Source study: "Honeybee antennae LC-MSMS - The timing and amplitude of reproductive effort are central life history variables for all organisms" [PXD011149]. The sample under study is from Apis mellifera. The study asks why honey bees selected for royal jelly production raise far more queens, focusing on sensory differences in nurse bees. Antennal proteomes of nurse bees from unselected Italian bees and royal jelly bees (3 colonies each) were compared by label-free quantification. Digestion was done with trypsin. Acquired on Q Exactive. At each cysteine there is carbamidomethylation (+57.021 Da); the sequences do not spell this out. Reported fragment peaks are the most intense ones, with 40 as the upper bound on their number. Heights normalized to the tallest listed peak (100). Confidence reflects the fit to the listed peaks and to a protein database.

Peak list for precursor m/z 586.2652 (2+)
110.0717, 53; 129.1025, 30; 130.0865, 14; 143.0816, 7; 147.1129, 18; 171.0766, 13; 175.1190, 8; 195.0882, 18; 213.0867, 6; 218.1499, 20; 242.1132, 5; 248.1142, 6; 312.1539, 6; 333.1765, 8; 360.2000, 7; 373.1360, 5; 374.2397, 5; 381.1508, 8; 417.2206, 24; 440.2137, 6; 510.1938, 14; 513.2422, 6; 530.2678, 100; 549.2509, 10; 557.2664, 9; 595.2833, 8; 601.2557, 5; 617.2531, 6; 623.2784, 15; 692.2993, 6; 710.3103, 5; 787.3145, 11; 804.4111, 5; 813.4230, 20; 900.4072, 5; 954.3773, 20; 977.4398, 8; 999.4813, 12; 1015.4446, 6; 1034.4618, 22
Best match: HGADEISEDAK 99%
Calculated monoisotopic mass: 1170.5153 Da
Mass error: +0.5 ppm
Bond coverage: 9 of 10
Protein: Microtubule-associated protein futsch isoform X1 (LOC409051, A0A7M7L2Y3)
Residues: 2867-2877
Observed mass: 1170.516 Da
Order not shown by the fragments: A3-D4
Annotation: 147.11 y1, 218.15 y2, 333.18 y3, 549.25 y5, 977.44 y9, 1034.46 y10, 195.09 b2, 381.15 b4, 510.19 b5, 623.28 b6, 710.31 b7, 954.38 b9, 129.10 y1-18, 130.09 y1-17, 248.11 b3-18, 692.30 b7-18, 595.28 a6, 373.14 GADE internal, 110.07 imm(H)